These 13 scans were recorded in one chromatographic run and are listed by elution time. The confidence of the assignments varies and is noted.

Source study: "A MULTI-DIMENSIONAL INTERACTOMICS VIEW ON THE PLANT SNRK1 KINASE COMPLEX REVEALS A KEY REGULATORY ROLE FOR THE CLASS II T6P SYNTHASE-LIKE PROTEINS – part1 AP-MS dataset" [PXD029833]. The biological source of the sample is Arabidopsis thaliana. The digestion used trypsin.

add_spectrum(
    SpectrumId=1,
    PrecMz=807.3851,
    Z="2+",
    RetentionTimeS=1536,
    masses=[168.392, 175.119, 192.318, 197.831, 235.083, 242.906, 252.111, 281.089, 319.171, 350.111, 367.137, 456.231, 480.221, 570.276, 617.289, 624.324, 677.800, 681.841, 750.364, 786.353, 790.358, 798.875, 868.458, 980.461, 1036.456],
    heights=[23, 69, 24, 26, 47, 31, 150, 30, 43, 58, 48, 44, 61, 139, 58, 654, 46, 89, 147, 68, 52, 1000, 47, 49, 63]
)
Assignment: NHDLHEQR(me)GGHSGR (leaning); alternatively NHDLHE(me)QRGGHSGR (doubtful)
Explained peaks, assuming the first:
y1: 175.119
y3: 319.171
y4: 456.231
y6: 570.276
y8: 868.458
y11²⁺: 624.324
y12²⁺: 681.841
y13²⁺: 750.364
b2: 252.111
b3: 367.137
b4: 480.221
b5: 617.289
y9-NH3: 980.461
b2-NH3: 235.083
b3-NH3: 350.111
prec-NH3²⁺: 798.875

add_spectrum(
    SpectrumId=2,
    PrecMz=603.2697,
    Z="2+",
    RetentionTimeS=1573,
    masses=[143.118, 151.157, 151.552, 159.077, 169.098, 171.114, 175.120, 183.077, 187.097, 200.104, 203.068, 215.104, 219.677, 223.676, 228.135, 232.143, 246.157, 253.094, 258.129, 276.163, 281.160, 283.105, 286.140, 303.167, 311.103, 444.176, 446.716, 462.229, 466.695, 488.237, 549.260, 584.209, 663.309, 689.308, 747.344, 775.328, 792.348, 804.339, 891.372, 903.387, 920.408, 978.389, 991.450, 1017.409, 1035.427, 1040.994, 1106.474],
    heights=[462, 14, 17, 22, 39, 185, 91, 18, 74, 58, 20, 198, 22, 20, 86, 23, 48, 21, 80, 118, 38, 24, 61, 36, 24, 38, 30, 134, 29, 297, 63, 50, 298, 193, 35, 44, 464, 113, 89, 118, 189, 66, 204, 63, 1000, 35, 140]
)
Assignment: none found

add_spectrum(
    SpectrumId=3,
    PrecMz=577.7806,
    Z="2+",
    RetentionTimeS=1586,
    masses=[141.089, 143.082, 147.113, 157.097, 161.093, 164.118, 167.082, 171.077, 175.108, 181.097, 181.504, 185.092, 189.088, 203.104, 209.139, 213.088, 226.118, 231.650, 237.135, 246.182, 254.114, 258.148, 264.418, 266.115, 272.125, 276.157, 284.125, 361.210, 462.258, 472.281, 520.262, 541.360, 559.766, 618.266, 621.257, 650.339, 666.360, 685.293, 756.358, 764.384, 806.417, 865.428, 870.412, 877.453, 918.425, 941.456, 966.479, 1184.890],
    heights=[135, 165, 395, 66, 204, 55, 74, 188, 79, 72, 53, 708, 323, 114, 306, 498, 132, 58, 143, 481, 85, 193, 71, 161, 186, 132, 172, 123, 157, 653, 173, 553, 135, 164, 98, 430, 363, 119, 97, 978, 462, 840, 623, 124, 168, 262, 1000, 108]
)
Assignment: STTTNSTTDVK (confident)
Explained peaks:
y1: 147.113
y2: 246.182
y3: 361.210
y4: 462.258
y6: 650.339
y7: 764.384
y8: 865.428
y9: 966.479
b2: 189.088
b2-H2O: 171.077
b3-H2O: 272.125
a2: 161.093
TT-CO internal: 175.108
TT-H2O internal: 185.092
TT internal: 203.104

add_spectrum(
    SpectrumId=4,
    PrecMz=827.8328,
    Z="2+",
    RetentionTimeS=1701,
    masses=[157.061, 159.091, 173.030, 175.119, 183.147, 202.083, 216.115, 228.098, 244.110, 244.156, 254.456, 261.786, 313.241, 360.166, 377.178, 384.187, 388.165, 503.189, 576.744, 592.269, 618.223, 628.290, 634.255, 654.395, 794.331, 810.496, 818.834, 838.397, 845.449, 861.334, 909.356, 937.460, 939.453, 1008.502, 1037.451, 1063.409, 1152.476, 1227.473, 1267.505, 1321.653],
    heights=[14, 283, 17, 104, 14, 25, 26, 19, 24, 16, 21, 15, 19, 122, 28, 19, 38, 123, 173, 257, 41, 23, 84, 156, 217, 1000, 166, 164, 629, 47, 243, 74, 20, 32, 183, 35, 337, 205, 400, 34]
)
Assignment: SGGWN(deam)DKDSDSQSDR (confident)
Explained peaks:
y1: 175.119
y3: 377.178
y5: 592.269
y7: 794.331
y8: 909.356
y9: 1037.451
y10: 1152.476
y10²⁺: 576.744
y11: 1267.505
y11²⁺: 634.255
b3: 202.083
b4: 388.165
b5: 503.189
b6: 618.223
b8: 861.334
b10: 1063.409
a4: 360.166
prec-H2O²⁺: 818.834
GW-CO internal: 216.115
GW internal: 244.110
immonium W: 159.091

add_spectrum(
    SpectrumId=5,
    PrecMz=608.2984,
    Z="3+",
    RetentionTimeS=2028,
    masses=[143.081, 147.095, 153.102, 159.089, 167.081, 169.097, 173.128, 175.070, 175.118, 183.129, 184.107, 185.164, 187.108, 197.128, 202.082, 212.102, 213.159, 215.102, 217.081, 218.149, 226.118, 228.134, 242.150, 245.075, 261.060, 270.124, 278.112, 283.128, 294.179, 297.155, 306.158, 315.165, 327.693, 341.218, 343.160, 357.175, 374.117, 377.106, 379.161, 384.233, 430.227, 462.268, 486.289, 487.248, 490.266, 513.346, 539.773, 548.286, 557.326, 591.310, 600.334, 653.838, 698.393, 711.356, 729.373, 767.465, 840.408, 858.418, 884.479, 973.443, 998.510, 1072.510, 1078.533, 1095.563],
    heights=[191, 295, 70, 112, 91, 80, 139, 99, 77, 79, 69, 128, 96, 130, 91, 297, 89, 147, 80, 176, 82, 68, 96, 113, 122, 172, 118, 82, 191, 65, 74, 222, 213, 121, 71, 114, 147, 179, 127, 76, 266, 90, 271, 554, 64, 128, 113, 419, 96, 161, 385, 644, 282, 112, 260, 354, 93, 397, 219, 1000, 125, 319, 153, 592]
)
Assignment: SSLNDPNPNWSNRPPK (confident)
Explained peaks:
y3: 341.218
y6: 698.393
y7: 884.479
y8: 998.510
y9: 1095.563
y9²⁺: 548.286
y11²⁺: 653.838
y12²⁺: 711.356
b2: 175.070
y9-NH3: 1078.533
y9-NH3²⁺: 539.773
SLN-H2O internal: 297.155
SLN internal: 315.165
LND internal: 343.160
immonium W: 159.089

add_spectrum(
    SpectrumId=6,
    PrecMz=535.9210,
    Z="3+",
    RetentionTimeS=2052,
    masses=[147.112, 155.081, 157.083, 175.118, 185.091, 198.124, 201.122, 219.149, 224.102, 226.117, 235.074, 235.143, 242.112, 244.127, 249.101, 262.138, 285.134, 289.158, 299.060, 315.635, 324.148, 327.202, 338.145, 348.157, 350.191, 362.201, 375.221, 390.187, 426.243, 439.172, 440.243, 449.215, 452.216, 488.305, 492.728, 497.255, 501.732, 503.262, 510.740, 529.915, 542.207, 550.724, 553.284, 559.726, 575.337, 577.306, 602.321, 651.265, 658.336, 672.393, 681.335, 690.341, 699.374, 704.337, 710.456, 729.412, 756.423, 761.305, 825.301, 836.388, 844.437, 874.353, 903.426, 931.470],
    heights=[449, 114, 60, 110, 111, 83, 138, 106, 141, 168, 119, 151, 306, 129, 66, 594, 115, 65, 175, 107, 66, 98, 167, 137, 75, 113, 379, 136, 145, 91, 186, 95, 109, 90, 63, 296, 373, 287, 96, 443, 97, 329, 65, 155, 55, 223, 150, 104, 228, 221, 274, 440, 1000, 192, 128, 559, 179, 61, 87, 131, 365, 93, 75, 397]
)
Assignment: KS(ph)LEHSDGPSILDK (confident)
Explained peaks:
y1: 147.112
y2: 262.138
y3: 375.221
y4: 488.305
y5: 575.337
y6: 672.393
y7: 729.412
y8: 844.437
y9: 931.470
b5²⁺: 338.145
b7²⁺: 439.172
b10²⁺: 559.726
y2-H2O: 244.127
y13-H3PO4²⁺: 690.341
b2-H3PO4: 198.124
b4-H3PO4: 440.243
b5-H3PO4: 577.306
b5-H3PO4²⁺: 289.158
b7-H3PO4²⁺: 390.187
b8-H3PO4: 836.388
b10-H3PO4²⁺: 510.740
b10-H2O²⁺: 550.724
b13-H3PO4²⁺: 681.335
prec-H3PO4³⁺: 503.262
prec-H2O³⁺: 529.915
GP internal: 155.081
PS internal: 185.091
SI internal: 201.122
GPS-H2O internal: 224.102
GPS internal: 242.112

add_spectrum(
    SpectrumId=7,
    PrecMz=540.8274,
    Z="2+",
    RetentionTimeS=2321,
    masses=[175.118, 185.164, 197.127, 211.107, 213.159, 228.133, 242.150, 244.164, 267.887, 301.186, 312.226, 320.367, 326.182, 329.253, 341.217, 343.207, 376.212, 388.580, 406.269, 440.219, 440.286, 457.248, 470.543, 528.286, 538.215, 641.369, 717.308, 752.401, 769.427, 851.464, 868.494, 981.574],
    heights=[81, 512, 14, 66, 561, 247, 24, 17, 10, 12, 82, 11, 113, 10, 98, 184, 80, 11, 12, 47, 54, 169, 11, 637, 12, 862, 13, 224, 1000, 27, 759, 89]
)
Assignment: VLVQIANPAR (confident)
Explained peaks:
y1: 175.118
y3: 343.207
y4: 457.248
y5: 528.286
y6: 641.369
y7: 769.427
y8: 868.494
y9: 981.574
b2: 213.159
b3: 312.226
b4: 440.286
y3-NH3: 326.182
y4-NH3: 440.219
y7-NH3: 752.401
y8-NH3: 851.464
a2: 185.164
VQ internal: 228.133
QI internal: 242.150
LVQ internal: 341.217

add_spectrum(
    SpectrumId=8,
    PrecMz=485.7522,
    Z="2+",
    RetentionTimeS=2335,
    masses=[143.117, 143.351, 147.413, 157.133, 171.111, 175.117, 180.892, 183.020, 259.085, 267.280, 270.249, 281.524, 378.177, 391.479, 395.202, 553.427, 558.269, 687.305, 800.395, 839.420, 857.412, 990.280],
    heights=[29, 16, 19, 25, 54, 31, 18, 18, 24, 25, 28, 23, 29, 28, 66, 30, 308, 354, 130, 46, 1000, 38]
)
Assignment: IGLEYYGR (confident)
Explained peaks:
y1: 175.117
y3: 395.202
y4: 558.269
y5: 687.305
y6: 800.395
y7: 857.412
b2: 171.111
y3-NH3: 378.177
y7-H2O: 839.420
a2: 143.117

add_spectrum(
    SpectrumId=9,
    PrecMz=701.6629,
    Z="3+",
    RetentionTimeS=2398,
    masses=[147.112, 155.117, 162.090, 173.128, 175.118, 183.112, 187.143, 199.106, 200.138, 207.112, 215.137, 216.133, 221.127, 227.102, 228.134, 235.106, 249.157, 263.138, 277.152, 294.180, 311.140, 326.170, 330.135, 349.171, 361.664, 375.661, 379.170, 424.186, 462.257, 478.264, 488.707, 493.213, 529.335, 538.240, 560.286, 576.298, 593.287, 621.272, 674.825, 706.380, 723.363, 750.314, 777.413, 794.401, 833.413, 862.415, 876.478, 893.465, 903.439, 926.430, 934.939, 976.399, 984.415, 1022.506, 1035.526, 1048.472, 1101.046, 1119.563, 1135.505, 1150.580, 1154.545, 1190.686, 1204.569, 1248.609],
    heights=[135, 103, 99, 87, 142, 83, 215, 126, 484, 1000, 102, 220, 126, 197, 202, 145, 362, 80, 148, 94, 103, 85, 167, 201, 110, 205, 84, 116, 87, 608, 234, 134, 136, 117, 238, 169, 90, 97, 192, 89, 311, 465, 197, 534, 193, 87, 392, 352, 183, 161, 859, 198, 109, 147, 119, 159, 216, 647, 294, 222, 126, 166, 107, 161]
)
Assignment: SFPGSHNQEPEVAFNISDK (confident)
Explained peaks:
y1: 147.112
y3: 349.171
y4: 462.257
y5: 576.298
y6: 723.363
y7: 794.401
y8: 893.465
y9: 1022.506
y10: 1119.563
y10²⁺: 560.286
y11: 1248.609
y17²⁺: 934.939
b2: 235.106
b9: 984.415
y17-NH3²⁺: 926.430
a2: 207.112
PEV internal: 326.170
PGSH internal: 379.170
PGSHN internal: 493.213
PGSHNQ internal: 621.272

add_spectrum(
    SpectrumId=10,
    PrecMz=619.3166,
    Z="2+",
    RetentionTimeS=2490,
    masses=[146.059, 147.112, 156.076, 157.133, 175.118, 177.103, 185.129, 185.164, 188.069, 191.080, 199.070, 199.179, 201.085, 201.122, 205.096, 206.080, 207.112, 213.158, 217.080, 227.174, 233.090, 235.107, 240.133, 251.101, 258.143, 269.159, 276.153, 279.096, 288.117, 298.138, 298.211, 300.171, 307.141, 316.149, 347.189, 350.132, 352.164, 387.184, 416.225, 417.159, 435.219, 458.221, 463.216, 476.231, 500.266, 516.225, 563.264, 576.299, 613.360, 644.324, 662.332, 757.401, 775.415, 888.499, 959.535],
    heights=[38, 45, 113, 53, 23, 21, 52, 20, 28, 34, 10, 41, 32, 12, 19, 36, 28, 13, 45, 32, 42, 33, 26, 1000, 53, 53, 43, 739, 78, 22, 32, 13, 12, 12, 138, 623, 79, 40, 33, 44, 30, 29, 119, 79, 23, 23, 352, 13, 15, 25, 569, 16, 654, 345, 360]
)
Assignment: DYALIVSEAEK (confident)
Explained peaks:
y1: 147.112
y2: 276.153
y3: 347.189
y4: 476.231
y5: 563.264
y6: 662.332
y7: 775.415
y8: 888.499
y9: 959.535
b2: 279.096
b3: 350.132
b4: 463.216
b5: 576.299
y2-H2O: 258.143
y4-H2O: 458.221
y6-H2O: 644.324
y7-H2O: 757.401
a2: 251.101
a4: 435.219
AL-CO internal: 157.133
AL internal: 185.129
IV-CO internal: 185.164
SE-H2O internal: 199.070
LI-CO internal: 199.179
EA internal: 201.085
YA-CO internal: 207.112
IV internal: 213.158
SE internal: 217.080
LI internal: 227.174
YA internal: 235.107
SEA internal: 288.117
VSE-H2O internal: 298.138
ALI internal: 298.211
VSE internal: 316.149
VSEA internal: 387.184
SEAE internal: 417.159

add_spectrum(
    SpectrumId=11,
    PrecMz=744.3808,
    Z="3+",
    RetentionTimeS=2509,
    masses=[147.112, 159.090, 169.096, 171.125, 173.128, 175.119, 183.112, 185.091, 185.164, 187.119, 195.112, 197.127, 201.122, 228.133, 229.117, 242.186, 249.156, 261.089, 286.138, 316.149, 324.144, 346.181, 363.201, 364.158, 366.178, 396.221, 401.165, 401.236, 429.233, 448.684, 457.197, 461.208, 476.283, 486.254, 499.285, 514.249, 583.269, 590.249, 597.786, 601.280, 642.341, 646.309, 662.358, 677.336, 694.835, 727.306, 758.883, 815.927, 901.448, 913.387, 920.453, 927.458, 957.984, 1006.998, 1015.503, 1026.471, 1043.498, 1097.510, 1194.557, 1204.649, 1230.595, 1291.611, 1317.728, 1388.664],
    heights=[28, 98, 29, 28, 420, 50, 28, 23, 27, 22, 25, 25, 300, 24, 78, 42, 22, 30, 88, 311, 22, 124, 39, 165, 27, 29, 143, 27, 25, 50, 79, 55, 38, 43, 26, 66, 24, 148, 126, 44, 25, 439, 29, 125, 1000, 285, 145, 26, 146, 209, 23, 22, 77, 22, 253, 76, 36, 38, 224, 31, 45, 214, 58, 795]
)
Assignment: TVDIGDLKPPPALWHEDNGR isolated at M+1 (confident)
Explained peaks:
y1: 175.119
y3: 346.181
y4: 461.208
y5: 590.249
y6: 727.306
y6²⁺: 364.158
y7: 913.387
y7²⁺: 457.197
y8: 1026.471
y9: 1097.510
y10: 1194.557
y10²⁺: 597.786
y11: 1291.611
y11²⁺: 646.309
y12: 1388.664
y12²⁺: 694.835
y13²⁺: 758.883
y16²⁺: 901.448
y17²⁺: 957.984
y18²⁺: 1015.503
y18³⁺: 677.336
b2: 201.122
b3: 316.149
b4: 429.233
b5: 486.254
b6: 601.280
b12: 1204.649
b13: 1317.728
y7-NH3²⁺: 448.684
y18-NH3²⁺: 1006.998
b2-H2O: 183.112
b6-H2O: 583.269
a2: 173.128
a4: 401.236
PA internal: 169.096
PP internal: 195.112
DI internal: 229.117
LK internal: 242.186
DIG internal: 286.138
WH internal: 324.144
PPPA internal: 363.201
DIGD internal: 401.165
PPPAL internal: 476.283
PPPALW internal: 662.358
immonium W: 159.090

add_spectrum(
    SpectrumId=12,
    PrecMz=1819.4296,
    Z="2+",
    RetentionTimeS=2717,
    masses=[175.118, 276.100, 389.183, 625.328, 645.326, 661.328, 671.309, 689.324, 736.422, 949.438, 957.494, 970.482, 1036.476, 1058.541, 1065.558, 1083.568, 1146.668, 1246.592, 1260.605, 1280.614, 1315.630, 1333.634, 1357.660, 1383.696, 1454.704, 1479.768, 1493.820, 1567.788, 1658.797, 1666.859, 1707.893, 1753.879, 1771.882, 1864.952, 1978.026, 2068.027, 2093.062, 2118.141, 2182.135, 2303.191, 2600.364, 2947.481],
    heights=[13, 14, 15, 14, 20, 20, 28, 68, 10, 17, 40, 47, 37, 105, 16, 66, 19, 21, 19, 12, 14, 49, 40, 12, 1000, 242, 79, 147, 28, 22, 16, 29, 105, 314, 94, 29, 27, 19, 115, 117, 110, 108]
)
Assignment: M(ox)QIGSGVPYSPLSPLDIPTVIPPSDTPQSEVLER isolated at M+2 (confident)
Explained peaks:
y1: 175.118
y8: 957.494
y9: 1058.541
y11: 1260.605
y12: 1357.660
y13: 1454.704
y14: 1567.788
y15: 1666.859
y17: 1864.952
y18: 1978.026
y19: 2093.062
y21: 2303.191
y24: 2600.364
b2: 276.100
b3: 389.183
b7: 689.324
b9: 949.438
b10: 1036.476
b13: 1333.634
b16: 1658.797
b17: 1771.882
b21: 2182.135
b7-CH4SO: 625.328
b7-H2O: 671.309
b13-H2O: 1315.630
b15-CH4SO: 1479.768
b17-CH4SO: 1707.893
b17-H2O: 1753.879
b21-CH4SO: 2118.141
a7: 661.328

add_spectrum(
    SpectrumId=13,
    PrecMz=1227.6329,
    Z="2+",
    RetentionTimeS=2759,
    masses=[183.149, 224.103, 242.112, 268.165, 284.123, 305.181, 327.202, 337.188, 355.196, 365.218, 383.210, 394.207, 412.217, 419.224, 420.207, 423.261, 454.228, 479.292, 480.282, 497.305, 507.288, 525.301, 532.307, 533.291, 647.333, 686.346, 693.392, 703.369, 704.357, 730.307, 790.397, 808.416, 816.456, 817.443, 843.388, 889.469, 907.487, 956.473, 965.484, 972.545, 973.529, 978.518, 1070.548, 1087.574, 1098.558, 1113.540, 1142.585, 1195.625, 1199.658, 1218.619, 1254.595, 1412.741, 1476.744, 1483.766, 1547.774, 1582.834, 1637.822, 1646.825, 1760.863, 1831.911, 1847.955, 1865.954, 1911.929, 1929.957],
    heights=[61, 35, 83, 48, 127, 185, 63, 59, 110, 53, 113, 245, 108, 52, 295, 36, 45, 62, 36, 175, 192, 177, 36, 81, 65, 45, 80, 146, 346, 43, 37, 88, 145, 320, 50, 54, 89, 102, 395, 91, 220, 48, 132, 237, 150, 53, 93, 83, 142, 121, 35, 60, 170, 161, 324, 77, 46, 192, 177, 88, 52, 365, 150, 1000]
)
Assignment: GLSGPLPADVAM(ox)ELNGVLGNLN(deam)GTK (fairly confident)
Explained peaks:
y3: 305.181
y4: 420.207
y5: 533.291
y6: 647.333
y7: 704.357
y8: 817.443
y10: 973.529
y11: 1087.574
y14: 1476.744
y15: 1547.774
y16: 1646.825
y19: 1929.957
y19²⁺: 965.484
y21²⁺: 1070.548
y23²⁺: 1142.585
b5: 412.217
b6: 525.301
b8: 693.392
b9: 808.416
b10: 907.487
b11: 978.518
b13: 1254.595
b17: 1637.822
y7-H2O: 686.346
y14-CH4SO: 1412.741
y15-CH4SO: 1483.766
y16-CH4SO: 1582.834
y19-CH4SO: 1865.954
y19-H2O: 1911.929
y19-H2O²⁺: 956.473
b5-H2O: 394.207
b6-H2O: 507.288
b9-H2O: 790.397
b10-H2O: 889.469
a6: 497.305
prec-CH4SO²⁺: 1195.625
prec-H2O²⁺: 1218.619
SGP-H2O internal: 224.103
SGP internal: 242.112
GPL internal: 268.165
PAD internal: 284.123
GVLG internal: 327.202
LSGP internal: 355.196
GPLP internal: 365.218
PADVA internal: 454.228